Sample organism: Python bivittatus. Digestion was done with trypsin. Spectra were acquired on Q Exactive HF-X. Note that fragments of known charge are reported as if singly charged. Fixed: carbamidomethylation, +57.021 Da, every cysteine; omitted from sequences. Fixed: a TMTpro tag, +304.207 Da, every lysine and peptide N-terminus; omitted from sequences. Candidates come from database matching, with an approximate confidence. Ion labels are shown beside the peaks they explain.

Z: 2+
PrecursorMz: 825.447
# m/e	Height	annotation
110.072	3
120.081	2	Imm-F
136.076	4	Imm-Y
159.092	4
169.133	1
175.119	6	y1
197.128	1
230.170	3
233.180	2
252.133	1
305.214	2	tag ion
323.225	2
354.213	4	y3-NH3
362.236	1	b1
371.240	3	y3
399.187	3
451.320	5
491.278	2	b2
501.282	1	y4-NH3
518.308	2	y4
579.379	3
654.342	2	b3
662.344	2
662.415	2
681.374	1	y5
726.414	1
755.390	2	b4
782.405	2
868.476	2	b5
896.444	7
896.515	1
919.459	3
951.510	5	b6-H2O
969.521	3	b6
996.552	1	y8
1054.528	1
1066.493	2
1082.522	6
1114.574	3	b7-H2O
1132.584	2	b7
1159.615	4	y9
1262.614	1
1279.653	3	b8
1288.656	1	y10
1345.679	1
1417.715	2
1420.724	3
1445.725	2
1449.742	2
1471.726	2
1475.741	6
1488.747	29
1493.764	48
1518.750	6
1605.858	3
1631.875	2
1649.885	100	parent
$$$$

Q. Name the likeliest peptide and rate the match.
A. GEYTLTYFPVR [99%]

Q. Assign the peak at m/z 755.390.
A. mz=755.390; ion=b4; description=the first 4 residues (GEYT), charge 1+

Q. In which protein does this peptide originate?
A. Glutathione S-transferase (GSTP1, A0A9F2WHP1), residues 3 to 13.

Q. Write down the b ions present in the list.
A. b1, b2, b3, b4, b5, b6, b7 and b8.